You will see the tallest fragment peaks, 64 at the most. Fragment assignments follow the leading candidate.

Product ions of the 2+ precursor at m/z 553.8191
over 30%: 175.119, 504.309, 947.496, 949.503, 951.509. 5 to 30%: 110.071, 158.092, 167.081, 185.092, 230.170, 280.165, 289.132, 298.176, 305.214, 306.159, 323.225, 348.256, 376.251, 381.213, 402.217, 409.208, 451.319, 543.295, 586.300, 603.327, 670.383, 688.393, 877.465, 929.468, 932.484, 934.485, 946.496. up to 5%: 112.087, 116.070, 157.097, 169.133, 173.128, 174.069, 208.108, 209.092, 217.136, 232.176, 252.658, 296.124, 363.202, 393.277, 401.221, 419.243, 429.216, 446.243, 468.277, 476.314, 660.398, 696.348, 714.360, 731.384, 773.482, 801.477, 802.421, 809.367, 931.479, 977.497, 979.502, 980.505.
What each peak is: 112.09 immonium R-NH3, 158.09 y1-NH3+, 175.12 y1+, 280.17 PSL-H2O internal, 289.13 y2-NH3+, 298.18 PSL internal, 305.21 tag ion, 306.16 y2+, 348.26 a1+, 376.25 b1+, 402.22 y3-NH3+, 419.24 y3+, 429.22 PSLM internal, 476.31 a2+, 504.31 b2+, 586.30 y5-NH3+, 603.33 y5+, 660.40 a4+, 670.38 b4-H2O+, 688.39 b4+, 714.36 y6-NH3+, 731.38 y6+, 773.48 a5+, 801.48 b5+
Candidate: [TMTpro]-AQPSLMR [almost certain]
Theoretical neutral mass: 1105.6239 Da | Share of listed intensity explained: 39% | From protein: Huntingtin-interacting protein 1-related protein (Hip1r, Q9JKY5) | Taxon: Mus musculus | Order not shown by the fragments: P3-S4

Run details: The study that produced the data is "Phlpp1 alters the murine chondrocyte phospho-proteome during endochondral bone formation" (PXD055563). The sample comes from Mus musculus. Sample details: material: chondrocytes; extract: total protein (unenriched); fraction: 03. Protease for the digest: trypsin. Acquisition was done on Orbitrap Fusion Lumos.